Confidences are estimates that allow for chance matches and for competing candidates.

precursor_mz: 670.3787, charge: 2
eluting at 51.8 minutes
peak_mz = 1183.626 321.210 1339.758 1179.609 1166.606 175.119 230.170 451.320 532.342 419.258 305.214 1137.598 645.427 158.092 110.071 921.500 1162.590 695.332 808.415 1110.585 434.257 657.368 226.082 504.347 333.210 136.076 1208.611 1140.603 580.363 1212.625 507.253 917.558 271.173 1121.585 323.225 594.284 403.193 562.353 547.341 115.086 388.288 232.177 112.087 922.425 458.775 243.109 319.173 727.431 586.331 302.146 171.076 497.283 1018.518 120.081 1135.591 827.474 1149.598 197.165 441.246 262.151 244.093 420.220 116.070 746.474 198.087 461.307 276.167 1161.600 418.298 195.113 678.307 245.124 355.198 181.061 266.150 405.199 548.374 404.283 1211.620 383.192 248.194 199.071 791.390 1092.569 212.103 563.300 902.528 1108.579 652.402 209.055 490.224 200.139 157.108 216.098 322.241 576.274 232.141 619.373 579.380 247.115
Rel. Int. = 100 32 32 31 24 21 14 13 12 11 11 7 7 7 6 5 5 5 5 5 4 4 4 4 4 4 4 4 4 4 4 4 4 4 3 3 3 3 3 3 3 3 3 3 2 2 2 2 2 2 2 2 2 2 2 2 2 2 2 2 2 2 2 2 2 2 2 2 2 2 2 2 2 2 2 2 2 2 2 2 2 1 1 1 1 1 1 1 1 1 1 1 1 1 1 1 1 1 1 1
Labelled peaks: {"y(1)": 175.119, "y(2)": 262.151, "y(3)": 319.173, "y(4)": 420.220, "y(5)": 507.253, "y(6)": 594.284, "y(7)": 695.332, "y(8)": 808.415, "y(9)": 921.500, "b(1)": 419.258, "b(2)": 532.342, "b(3)": 645.427, "b(4)": 746.474, "y(1)-H2O": 157.108, "y(1)-NH3": 158.092, "y(2)-NH3": 245.124, "y(3)-NH3": 302.146, "y(4)-NH3": 403.193, "y(5)-NH3": 490.224, "y(6)-H2O": 576.274, "y(7)-NH3": 678.307, "y(8)-NH3": 791.390, "b(6)-H2O": 902.528, "a(2)": 504.347, "prec": 1339.758, "imm R-NH3": 112.087, "cleaved tag": 305.214}
First choice: [TMTpro]-NILTSSTGSR, very strong, 99%
Mods: a TMTpro tag on the N-terminus; Calculated monoisotopic mass: 1338.7428 Da; Mass error: +0.0 ppm; Share of listed intensity explained: 29%; Cleavages seen: 9 of 9; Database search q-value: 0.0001; From protein: Collagen alpha-3(VI) chain (Col6a3, E9PWQ3); Location: 1115-1124

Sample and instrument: The origin of the sample is Mus musculus. Recorded for this sample: material: chondrocytes; extract: total protein (unenriched); fraction: 08. Digestion protease: trypsin. Data acquired on Orbitrap Fusion Lumos.